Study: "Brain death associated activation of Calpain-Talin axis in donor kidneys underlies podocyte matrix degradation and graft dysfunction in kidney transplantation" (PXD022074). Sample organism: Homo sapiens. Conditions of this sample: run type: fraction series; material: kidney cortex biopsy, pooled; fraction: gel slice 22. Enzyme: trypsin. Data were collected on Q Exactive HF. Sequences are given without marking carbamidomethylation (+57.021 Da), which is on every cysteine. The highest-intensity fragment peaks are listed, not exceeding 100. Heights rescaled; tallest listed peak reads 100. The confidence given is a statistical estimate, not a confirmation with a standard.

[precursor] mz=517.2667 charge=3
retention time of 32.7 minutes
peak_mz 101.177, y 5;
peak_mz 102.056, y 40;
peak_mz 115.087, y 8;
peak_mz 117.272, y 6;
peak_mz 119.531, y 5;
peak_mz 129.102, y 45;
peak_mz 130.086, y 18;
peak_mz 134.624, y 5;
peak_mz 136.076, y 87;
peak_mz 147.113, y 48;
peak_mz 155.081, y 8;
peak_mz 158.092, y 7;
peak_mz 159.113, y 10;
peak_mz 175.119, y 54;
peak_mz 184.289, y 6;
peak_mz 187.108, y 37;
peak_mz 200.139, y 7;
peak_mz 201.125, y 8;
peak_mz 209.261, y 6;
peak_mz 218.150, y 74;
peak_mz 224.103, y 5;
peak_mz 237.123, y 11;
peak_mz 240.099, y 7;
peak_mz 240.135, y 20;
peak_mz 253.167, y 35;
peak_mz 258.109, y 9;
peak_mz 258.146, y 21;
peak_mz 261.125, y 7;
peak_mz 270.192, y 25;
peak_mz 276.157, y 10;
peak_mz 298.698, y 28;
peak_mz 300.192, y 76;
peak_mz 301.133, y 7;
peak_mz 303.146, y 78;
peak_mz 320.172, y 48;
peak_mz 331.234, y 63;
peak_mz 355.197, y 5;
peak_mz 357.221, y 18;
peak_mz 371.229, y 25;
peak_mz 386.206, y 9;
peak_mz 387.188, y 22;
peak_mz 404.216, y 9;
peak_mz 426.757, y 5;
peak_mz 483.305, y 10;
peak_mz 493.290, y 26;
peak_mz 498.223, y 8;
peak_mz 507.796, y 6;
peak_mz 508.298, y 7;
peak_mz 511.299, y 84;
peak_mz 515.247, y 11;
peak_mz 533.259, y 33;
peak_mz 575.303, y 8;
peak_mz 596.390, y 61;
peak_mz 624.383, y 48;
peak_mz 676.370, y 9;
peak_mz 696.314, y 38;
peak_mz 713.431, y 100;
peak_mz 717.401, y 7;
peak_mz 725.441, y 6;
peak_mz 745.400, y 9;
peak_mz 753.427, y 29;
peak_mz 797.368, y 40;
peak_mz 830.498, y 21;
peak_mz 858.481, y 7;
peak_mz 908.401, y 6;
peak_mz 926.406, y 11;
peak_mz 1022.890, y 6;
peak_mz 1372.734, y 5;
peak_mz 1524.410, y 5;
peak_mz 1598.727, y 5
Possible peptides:
* LRPGSIETYEQEK - secure
Molecular formula: C67H108N18O24
Theoretical neutral mass: 1548.7784 Da
Precursor error: -0.1 ppm
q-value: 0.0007
Measured neutral mass: 1548.778 Da
Residues the ladder does not order: L1-R2, P3-S5
Assigned peaks: immonium E (102.06), y1-H2O+ (129.10), y1-NH3+ (130.09), immonium Y (136.08), y1+ (147.11), internal PG (155.08), b3-H2O++ (175.12), internal SI (201.13), internal EQ-H2O (240.10), b2-NH3+ (253.17), internal EQ (258.11), y2-H2O+ (258.15), b2+ (270.19), y2+ (276.16), internal PGSI (355.20), y3-H2O+ (386.21), y3-NH3+ (387.19), y3+ (404.22), a5+ (483.31), b5-H2O+ (493.29), b5+ (511.30), y4-H2O+ (515.25), y4+ (533.26), a6+ (596.39), b6+ (624.38), y5+ (696.31), b7+ (753.43), y6+ (797.37), y7-H2O+ (908.40), y7+ (926.41)